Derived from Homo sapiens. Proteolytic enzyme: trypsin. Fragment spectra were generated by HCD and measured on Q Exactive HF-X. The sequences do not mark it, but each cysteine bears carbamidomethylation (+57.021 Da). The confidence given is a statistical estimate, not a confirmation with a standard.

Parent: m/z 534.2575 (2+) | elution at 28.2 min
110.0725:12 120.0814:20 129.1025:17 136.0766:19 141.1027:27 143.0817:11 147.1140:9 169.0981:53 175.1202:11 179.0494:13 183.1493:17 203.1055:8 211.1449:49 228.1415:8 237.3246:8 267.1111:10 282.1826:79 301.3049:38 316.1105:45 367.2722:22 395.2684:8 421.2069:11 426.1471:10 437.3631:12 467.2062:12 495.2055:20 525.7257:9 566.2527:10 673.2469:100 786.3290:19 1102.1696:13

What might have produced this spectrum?
1. APLIPMEHC (prob. 99%)

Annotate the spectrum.
Imm-H = 110.0725, a2 = 141.1027, b2 = 169.0981, y1 = 179.0494, PL-CO internal = 183.1493, PL internal = 211.1449, EH internal = 267.1111, b3 = 282.1826, y2 = 316.1105, a4 = 367.2722, b4 = 395.2684, PMEH internal = 495.2055, y5 = 673.2469, y6 = 786.3290

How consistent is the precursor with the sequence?
By calculation the m/z is 534.2543, which means an error of +6.1 ppm.

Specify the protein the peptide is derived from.
SPARC (SPARC, P09486), residues 257 to 265.